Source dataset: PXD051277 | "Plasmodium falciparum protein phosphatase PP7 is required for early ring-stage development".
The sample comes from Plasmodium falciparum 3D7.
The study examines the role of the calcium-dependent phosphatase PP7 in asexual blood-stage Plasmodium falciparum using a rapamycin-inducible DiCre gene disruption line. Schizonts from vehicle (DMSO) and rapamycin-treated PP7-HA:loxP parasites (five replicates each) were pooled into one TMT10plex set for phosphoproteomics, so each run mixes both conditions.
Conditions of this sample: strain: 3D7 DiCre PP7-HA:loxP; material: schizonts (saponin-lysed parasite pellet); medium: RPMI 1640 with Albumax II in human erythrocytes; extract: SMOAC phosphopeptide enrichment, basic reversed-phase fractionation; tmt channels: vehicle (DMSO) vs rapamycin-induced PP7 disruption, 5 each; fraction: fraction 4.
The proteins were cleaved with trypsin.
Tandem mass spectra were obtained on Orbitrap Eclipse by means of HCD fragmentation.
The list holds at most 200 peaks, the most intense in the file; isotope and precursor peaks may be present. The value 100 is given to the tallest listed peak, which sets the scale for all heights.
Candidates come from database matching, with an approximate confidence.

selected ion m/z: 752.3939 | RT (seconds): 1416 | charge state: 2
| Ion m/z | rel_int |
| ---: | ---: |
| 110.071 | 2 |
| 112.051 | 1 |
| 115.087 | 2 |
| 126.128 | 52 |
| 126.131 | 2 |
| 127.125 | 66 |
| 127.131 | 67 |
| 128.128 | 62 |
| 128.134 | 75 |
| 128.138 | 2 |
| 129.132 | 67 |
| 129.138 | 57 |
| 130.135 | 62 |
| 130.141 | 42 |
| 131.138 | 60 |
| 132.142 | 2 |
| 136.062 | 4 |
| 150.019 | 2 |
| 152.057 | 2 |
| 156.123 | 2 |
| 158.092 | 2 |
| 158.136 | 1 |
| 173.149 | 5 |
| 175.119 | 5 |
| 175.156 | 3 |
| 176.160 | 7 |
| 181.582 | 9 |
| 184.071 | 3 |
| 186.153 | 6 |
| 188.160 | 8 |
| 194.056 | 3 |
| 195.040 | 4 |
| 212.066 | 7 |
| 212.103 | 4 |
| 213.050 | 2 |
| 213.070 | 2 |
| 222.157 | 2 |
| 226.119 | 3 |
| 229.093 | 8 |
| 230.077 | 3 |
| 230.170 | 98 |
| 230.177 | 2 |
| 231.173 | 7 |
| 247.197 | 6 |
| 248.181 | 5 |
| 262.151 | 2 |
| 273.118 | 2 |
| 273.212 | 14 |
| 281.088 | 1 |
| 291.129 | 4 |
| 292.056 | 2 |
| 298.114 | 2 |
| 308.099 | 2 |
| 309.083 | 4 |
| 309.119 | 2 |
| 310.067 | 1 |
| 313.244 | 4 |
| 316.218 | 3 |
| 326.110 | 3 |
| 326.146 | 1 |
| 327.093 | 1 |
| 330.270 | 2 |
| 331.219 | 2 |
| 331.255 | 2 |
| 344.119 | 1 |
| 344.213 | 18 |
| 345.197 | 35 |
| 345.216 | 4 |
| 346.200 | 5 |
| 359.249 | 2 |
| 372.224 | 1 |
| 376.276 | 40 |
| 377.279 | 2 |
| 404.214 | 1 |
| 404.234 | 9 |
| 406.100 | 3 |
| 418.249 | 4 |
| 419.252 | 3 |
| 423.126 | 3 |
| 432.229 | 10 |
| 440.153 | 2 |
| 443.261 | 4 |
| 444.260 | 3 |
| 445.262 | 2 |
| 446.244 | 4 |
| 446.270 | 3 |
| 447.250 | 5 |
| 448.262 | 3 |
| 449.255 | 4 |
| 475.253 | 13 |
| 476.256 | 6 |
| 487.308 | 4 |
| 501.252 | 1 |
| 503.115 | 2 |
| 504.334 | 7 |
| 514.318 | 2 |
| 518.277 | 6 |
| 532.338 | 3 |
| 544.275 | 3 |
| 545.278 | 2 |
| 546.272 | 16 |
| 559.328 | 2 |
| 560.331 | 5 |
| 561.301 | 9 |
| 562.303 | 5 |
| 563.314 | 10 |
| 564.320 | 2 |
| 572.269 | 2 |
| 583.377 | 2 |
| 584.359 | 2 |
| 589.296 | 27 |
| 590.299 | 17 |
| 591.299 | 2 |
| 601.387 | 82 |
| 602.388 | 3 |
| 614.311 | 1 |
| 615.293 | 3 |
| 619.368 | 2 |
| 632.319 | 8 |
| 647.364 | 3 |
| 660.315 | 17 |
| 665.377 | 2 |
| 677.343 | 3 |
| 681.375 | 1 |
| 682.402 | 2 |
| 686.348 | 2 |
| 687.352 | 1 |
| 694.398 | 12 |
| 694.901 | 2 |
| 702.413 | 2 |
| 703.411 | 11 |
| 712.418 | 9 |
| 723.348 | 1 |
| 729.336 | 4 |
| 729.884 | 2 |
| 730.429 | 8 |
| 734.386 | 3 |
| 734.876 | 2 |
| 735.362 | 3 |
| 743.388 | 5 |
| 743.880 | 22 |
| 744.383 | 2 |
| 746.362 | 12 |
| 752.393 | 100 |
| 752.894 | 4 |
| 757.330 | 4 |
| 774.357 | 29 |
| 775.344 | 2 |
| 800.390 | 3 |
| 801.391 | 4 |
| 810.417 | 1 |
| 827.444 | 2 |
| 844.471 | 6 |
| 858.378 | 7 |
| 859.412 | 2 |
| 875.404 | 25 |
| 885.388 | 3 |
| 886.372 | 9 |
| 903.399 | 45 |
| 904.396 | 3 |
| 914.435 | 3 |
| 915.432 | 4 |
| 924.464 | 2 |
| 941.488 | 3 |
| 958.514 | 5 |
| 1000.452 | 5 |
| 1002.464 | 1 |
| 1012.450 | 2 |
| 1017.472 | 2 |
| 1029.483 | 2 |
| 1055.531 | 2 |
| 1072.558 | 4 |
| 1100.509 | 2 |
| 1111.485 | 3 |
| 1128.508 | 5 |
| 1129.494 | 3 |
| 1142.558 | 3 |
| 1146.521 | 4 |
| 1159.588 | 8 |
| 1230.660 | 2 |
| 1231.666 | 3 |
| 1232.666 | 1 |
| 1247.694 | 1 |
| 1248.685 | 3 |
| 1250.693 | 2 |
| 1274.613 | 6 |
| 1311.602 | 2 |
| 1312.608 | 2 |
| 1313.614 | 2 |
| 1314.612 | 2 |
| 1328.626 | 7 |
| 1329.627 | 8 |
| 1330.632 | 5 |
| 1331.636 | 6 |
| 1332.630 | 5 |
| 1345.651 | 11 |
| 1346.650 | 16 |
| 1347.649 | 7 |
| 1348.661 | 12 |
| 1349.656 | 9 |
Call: (tmt)-DSNNNEPQK(tmt) (secure, 99%)
Formula: C56[13C]8H104N16[15N]2O23; Theoretical neutral mass: 1502.7731 Da; Precursor error: +0.1 ppm; Matched intensity: 70%; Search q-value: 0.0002; Precursor neutral mass: 1502.773 Da; Order not fixed by the main ion series: none
Fragment annotation: 376.276 [y1]; 504.334 [y2]; 601.387 [y3]; 730.429 [y4]; 844.471 [y5]; 958.514 [y6]; 1072.558 [y7]; 1159.588 [y8]; 345.197 [b1]; 432.229 [b2]; 546.272 [b3]; 660.315 [b4]; 774.357 [b5]; 903.399 [b6]; 1000.452 [b7]; 1128.508 [b8]; 359.249 [y1-17]; 487.308 [y2-17]; 583.377 [y3-18]; 584.359 [y3-17]; 712.418 [y4-18]; 827.444 [y5-17]; 941.488 [y6-17]; 1055.531 [y7-17]; 1142.558 [y8-17]; 757.330 [b5-17]; 885.388 [b6-18]; 886.372 [b6-17]; 1111.485 [b8-17]; 404.234 [a2]; 518.277 [a3]; 632.319 [a4]; 746.362 [a5]; 875.404 [a6]; 1100.509 [a8]; 743.388 [precursor-18^2]; 743.880 [precursor-17^2]; 752.393 [precursor^2]; 226.119 [int. PQ]; 229.093 [int. NN]; 230.170 [whole tag]; 126.128 [reporter]; 126.131 [reporter]; 127.125 [reporter]; 127.131 [reporter]; 128.128 [reporter]; 128.134 [reporter]; 128.138 [reporter]; 129.132 [reporter]; 129.138 [reporter]; 130.135 [reporter]; 130.141 [reporter]; 131.138 [reporter]; 132.142 [reporter isotope]; 231.173 [whole tag isotope]; 346.200 [b1 isotope]; 377.279 [y1 isotope]; 602.388 [y3 isotope]; 744.383 [precursor-17^2 isotope]; 752.894 [precursor^2 isotope]; 904.396 [b6 isotope]